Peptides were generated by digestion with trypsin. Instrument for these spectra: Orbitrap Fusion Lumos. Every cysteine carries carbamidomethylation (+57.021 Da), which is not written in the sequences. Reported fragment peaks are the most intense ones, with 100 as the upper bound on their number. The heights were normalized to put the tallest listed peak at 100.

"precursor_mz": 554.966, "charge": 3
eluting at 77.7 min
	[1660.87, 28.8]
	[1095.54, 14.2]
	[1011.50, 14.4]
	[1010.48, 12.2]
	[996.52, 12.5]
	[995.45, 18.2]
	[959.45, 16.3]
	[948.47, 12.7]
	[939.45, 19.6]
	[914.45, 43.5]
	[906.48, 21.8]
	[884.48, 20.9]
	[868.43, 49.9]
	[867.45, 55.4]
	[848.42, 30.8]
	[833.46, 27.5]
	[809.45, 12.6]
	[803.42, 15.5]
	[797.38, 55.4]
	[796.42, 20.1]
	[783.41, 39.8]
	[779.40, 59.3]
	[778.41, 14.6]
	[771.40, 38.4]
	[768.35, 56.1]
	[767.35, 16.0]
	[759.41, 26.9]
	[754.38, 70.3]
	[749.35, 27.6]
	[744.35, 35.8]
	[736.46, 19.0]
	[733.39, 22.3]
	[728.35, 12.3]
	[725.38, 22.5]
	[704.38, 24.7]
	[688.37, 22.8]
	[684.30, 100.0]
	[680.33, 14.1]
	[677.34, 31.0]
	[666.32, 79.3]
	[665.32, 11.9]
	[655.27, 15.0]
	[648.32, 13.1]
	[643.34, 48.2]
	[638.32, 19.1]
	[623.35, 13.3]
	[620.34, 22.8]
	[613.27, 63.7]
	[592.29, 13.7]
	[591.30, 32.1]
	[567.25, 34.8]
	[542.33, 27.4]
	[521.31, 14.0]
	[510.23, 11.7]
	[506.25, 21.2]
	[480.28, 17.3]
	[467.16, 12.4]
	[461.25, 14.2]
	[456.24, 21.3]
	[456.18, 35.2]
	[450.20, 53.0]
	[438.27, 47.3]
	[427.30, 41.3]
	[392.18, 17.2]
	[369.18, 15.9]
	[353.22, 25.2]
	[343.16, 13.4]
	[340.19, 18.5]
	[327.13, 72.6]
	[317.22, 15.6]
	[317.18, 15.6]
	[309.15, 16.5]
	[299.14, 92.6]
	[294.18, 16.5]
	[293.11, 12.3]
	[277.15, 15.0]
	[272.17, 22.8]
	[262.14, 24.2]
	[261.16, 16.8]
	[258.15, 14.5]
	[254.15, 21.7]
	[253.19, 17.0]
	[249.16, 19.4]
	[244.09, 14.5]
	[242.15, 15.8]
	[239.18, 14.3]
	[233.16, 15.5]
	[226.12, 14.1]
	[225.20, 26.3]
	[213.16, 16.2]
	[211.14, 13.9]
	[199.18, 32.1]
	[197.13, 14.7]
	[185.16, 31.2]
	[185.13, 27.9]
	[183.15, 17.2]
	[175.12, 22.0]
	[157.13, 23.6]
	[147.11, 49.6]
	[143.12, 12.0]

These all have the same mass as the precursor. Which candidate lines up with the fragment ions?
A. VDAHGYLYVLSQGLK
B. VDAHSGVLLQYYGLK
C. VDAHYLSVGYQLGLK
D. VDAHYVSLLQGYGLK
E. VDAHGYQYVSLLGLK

Candidate B: VDAHSGVLLQYYGLK. The b and y ion matches total 2 for A, 10 for B, 2 for C, 3 for D and 2 for E.

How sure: secure
Assignments:
* 666.32 = b7
* 754.38 = y6-17
* 779.40 = b8
* 867.45 = y7-17
* 147.11 = y1
* 643.34 = y5
* 771.40 = y6
* 567.25 = b6
* 884.48 = y7
* 638.32 = a7
* 480.28 = y4
* 317.22 = y3
* 258.15 = a3
* 648.32 = b7-18
* 665.32 = b12-17^2+
* 510.23 = b5